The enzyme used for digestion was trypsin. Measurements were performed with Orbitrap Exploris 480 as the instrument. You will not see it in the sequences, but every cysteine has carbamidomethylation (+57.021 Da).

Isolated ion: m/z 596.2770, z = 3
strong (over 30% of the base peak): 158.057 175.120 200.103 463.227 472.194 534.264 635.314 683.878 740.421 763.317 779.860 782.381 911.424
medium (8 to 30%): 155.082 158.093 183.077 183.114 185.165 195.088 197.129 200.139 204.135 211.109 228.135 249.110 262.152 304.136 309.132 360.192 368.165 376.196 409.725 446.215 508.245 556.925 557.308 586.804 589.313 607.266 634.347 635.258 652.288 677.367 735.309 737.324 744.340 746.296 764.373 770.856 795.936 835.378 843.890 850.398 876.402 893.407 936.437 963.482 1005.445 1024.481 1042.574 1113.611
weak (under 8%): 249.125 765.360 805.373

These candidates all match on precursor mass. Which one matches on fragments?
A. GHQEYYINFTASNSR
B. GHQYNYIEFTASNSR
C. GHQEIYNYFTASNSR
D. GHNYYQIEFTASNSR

D.

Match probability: 0.99
Matched peaks:
* 158.09 = y1-NH3
* 175.12 = y1
* 195.09 = b2
* 249.13 = internal FT
* 262.15 = y2
* 309.13 = b3
* 376.20 = y3
* 463.23 = y4
* 472.19 = b4
* 534.26 = y5
* 607.27 = a5
* 635.26 = b5
* 635.31 = y6
* 746.30 = b6-NH3
* 763.32 = b6
* 764.37 = y7-H2O
* 765.36 = y7-NH3
* 782.38 = y7
* 876.40 = b7
* 893.41 = y8-H2O
* 911.42 = y8
* 1005.45 = b8